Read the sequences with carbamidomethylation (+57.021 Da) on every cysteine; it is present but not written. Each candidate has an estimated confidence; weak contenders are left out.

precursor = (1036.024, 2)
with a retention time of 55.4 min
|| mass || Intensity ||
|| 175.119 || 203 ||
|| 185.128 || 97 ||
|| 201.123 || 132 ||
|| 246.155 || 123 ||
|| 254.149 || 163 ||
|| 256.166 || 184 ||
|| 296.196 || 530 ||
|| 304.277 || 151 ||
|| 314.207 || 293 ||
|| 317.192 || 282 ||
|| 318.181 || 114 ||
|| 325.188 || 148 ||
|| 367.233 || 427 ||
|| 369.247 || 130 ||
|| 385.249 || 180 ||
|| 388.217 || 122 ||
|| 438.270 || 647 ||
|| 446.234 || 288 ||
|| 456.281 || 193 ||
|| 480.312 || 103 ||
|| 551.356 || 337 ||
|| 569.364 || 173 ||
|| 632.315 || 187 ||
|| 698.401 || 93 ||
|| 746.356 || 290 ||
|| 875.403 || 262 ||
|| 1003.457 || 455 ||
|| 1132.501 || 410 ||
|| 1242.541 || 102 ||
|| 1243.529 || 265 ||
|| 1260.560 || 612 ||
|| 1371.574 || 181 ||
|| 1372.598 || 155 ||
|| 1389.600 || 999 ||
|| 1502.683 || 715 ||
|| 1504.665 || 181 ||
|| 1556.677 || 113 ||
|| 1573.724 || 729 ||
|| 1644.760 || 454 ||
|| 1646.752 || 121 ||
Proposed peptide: LSILAALEQEQENWEAAR (99%)
Mods: none | Molecular formula: C90H143N25O31 | Explained intensity: 74% | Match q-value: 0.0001 | Taxon: Toxoplasma gondii | Order taken from the database: L1-S2
Peak identities: 175.119 = y1 +R | 246.155 = y2 +A | 317.192 = y3 +A | 446.234 = y4 +E | 632.315 = y5 +W | 746.356 = y6 +N | 875.403 = y7 +E | 1003.457 = y8 +Q | 1132.501 = y9 +E | 1260.560 = y10 +Q | 1389.600 = y11 +E | 1502.683 = y12 +L | 1573.724 = y13 +A | 1644.760 = y14 +A | 201.123 = b2 +LS | 314.207 = b3 +I | 569.364 = b6 +LAA | 1242.541 = y10-H2O | 1243.529 = y10-NH3 | 296.196 = b3-H2O | 480.312 = b5-H2O | 551.356 = b6-H2O | 185.128 = internal-LA | 256.166 = internal-LAA | 369.247 = internal-ILAA

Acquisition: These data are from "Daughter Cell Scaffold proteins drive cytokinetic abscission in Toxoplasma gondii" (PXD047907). Organism: Toxoplasma gondii GT1. Sample conditions: material: tachyzoites. Digest: trypsin. The data come from Q Exactive.